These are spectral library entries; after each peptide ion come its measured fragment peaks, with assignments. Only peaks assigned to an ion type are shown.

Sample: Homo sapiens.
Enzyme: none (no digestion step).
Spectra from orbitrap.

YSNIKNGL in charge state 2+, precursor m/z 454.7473
136.076 100 <immonium Y>
202.083 3 <SN internal>
223.108 15 <a2+>
251.103 6 <b2+>
431.263 11 <y4+>
544.350 5 <y5+>
641.364 3 <y6-NH3+>
658.390 9 <y6+>
728.395 5 <y7-NH3+>
745.421 11 <y7+>
Conf.: 99%